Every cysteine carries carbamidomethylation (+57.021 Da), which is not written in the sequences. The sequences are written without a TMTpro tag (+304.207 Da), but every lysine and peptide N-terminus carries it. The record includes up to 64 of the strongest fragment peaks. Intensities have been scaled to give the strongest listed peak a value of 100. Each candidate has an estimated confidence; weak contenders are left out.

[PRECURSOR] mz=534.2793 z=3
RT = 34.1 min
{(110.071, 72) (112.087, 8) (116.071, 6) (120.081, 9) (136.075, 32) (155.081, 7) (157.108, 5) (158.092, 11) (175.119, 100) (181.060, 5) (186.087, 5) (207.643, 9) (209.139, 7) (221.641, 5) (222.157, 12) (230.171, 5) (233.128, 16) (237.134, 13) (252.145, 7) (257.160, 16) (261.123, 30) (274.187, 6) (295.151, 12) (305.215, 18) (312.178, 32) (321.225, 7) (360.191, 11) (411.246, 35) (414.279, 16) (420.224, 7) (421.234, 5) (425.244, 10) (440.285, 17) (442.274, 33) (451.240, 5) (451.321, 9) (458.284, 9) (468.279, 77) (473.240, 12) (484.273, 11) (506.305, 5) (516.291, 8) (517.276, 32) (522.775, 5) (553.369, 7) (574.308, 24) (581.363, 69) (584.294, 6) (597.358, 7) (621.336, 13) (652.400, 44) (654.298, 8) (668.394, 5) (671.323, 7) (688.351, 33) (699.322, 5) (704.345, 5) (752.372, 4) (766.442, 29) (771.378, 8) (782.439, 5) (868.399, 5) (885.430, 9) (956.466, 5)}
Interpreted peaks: 175.119: y1, 468.279: b1, 110.071: imm H, 581.363: b2, 652.400: b3, 411.246: y3, 688.351: y5, 136.075: imm Y, 312.178: y2, 766.442: b4, 574.308: y4, 305.215: intact tag, 440.285: a1, 237.134: internal VH, 295.151: y2-NH3, 158.092: y1-NH3, 885.430: y7-CH4SO, 112.087: imm R-NH3, 671.323: y5-NH3, 553.369: a2, 209.139: internal VH-CO, 186.087: internal AN, 956.466: y8-CH4SO, 157.108: y1-H2O
Rank 1: YLANM[Oxidation]NYVHR [very high]
Chemical formula: C65[13C]7H110N18[15N]2O19S
Monoisotopic mass: 1599.8152 Da
Precursor mass error: +0.5 ppm
Matched intensity: 63%
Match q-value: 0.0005
Source protein: Ephrin type-A receptor 2 (EPHA2, P29317)
Protein positions: 729-738
Precursor neutral mass: 1599.816 Da
Stretches of unproven order: none

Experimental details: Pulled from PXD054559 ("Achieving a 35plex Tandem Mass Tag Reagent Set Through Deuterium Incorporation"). The sample derives from Homo sapiens. Conditions of this sample: material: cells. Protein digestion was performed with trypsin. The experiment used HCD for fragmentation.